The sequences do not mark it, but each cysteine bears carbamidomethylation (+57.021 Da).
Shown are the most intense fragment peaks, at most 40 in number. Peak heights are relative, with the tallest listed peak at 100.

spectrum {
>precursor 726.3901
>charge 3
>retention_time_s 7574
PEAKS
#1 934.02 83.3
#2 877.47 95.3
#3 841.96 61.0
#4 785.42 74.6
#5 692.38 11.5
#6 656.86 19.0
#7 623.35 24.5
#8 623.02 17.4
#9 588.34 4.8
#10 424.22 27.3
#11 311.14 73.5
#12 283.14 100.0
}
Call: FYLAIDAAHSHPIERPLAR - probable, 90%
Formula: C100H153N29O26 | Error: -2.6 ppm | Matched intensity: 100% | Bonds covered: 7 of 18 | Organism: Pseudomonas putida
Peaks accounted for: 283.14 -> a2 | 311.14 -> b2 | 424.22 -> b3 | 588.34 -> y10^2 | 623.02 -> y17^3 | 623.35 -> y17^3+i | 656.86 -> y11^2 | 692.38 -> y12^2 | 785.42 -> y14^2 | 841.96 -> y15^2 | 877.47 -> y16^2 | 934.02 -> y17^2

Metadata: organism=Pseudomonas putida KT2440. Conditions of this sample: strain: PaW85 (KT2440 isogenic); material: whole cells; genotype: rluA deletion; medium: M9 glucose + casamino acids; time: mid-log phase. Digestion: trypsin. Spectrometer: LTQ Orbitrap XL.